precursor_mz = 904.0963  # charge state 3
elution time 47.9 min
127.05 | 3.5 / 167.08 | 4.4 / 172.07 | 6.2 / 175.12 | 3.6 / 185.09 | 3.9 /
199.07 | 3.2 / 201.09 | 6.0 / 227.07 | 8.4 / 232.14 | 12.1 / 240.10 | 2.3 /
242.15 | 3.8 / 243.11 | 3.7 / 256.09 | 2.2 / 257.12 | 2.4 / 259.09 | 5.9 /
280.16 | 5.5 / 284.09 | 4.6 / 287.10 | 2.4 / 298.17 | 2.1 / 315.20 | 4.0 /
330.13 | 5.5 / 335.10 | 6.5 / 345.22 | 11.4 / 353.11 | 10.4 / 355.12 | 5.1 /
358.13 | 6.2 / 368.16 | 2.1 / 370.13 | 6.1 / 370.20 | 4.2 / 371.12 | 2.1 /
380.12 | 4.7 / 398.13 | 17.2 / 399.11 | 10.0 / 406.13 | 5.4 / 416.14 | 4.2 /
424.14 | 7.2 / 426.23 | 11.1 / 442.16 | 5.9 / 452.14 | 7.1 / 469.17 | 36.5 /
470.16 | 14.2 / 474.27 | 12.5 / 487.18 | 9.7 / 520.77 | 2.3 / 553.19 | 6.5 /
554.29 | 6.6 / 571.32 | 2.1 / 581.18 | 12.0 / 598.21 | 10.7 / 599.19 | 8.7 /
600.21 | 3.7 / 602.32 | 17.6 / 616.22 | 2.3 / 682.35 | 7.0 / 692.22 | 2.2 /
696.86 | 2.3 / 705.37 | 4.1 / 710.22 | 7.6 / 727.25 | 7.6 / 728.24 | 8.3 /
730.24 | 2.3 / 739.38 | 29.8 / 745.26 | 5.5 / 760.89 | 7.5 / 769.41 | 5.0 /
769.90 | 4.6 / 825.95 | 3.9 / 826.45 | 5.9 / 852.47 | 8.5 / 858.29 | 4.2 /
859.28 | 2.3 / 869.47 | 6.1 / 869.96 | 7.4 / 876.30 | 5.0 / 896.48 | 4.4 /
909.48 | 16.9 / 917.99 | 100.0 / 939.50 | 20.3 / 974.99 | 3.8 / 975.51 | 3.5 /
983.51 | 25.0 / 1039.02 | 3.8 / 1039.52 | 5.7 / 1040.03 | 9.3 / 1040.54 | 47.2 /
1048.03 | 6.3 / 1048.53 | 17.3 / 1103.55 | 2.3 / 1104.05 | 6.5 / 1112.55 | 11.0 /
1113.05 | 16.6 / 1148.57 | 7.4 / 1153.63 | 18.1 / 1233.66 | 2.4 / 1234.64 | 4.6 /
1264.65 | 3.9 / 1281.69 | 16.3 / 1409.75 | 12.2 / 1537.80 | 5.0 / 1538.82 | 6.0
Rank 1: [Acetyl]-EDSNAGEMPSLQQQITSLHQELGR
Posterior probability: 0.99
Formula: C111H180N34O43S
Calculated monoisotopic mass: 2709.2664 Da
Mass error: +0.2 ppm
Explained intensity: 61%
Order not fixed by the main ion series: E1-G6
Fragment matches:
917.99	y16++
1040.54	y9
739.38	y6
983.51	y17++
939.50	y8
1153.63	y10
602.32	y5
909.48	y16-NH3++
1281.69	y11
474.27	y4
1409.75	y12
232.14	y2
345.22	y3
426.23	internal PSLQ
598.21	b6-H2O
599.19	b6-NH3
852.47	y7
728.24	b7-NH3
727.25	b7-H2O
760.89	y13-NH3++
682.35	internal PSLQQQ
554.29	internal PSLQQ
1048.03	y18++
869.47	y15++
1538.82	y13 iso1
826.45	y14++ iso1
259.09	a2
1039.52	y18-NH3++
745.26	b7
280.16	internal PSL-H2O
769.41	y13++
1537.80	y13
876.30	b8
167.08	internal PS-H2O
370.20	y6++
858.29	b8-H2O
705.37	y12++
185.09	internal PS
825.95	y14++
1264.65	y11-NH3
974.99	y17-NH3++
1039.02	y18-H2O++
242.15	internal LQ
243.11	internal NAG
175.12	y1
257.12	internal QQ
696.86	y12-NH3++
520.77	y9++
859.28	b8-NH3
616.22	b6
1103.55	y20-NH3++
298.17	internal PSL

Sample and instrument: The sample was obtained from Homo sapiens. Fragmentation | HCD.